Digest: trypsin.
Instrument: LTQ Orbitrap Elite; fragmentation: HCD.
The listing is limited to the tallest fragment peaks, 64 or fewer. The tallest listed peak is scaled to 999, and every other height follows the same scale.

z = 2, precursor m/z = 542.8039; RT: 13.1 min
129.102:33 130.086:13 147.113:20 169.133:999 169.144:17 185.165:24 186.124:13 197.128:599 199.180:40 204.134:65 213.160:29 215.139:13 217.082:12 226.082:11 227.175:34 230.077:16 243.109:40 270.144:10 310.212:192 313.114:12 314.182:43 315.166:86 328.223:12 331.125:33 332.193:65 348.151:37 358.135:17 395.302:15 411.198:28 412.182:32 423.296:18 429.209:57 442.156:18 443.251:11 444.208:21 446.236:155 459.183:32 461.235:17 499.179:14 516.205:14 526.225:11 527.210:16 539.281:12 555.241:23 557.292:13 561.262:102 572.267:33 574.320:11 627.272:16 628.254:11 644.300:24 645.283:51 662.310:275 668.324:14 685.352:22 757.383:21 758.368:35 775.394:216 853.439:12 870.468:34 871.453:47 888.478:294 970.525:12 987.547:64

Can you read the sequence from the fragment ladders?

Precursor m/z 542.8039, charge 2+, neutral mass 1083.593 Da.

y series, C-terminal end first, starting from the mass of water plus a proton (19.018):
y1 147.113: +128.095 = K
y2 204.134: +57.021 = G
y3 332.193: +128.059 = Q
y4 446.236: +114.043 = N
y5 561.262: +115.026 = D
y6 662.310: +101.048 = T
y7 775.394: +113.084 = L/I
y8 888.478: +113.084 = L/I
y9 987.547: +99.069 = V
Remaining mass between the last y ion and MH+: 97.05 = P

The b ions, taken from the N-terminus, build up from a proton (1.007):
b2 197.128: +196.121 = possibly P + V (order not shown)
b3 310.212: +113.084 = L/I
b4 423.296: +113.084 = L/I

Assigned peptide PVLLTDNQGK, theoretical mass 1083.592 Da. The mass differences alone cannot distinguish L from I.

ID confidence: 0.99
Peak assignments:
- 129.102: y1-H2O
- 130.086: y1-NH3
- 147.113: y1
- 169.133: a2
- 185.165: internal VL-CO
- 186.124: y2-H2O
- 197.128: b2
- 199.180: internal LL-CO
- 204.134: y2
- 213.160: internal VL
- 215.139: internal LT
- 217.082: internal TD
- 227.175: internal LL
- 230.077: internal DN
- 243.109: internal NQ
- 310.212: b3
- 313.114: internal TDN-H2O
- 314.182: y3-H2O
- 315.166: y3-NH3
- 328.223: internal LLT
- 331.125: internal TDN
- 332.193: y3
- 358.135: internal DNQ
- 395.302: a4
- 423.296: b4
- 429.209: y4-NH3
- 443.251: internal LLTD
- 444.208: internal LTDN
- 446.236: y4
- 459.183: internal TDNQ
- 561.262: y5
- 644.300: y6-H2O
- 645.283: y6-NH3
- 662.310: y6
- 757.383: y7-H2O
- 758.368: y7-NH3
- 775.394: y7
- 870.468: y8-H2O
- 871.453: y8-NH3
- 888.478: y8
- 970.525: y9-NH3
- 987.547: y9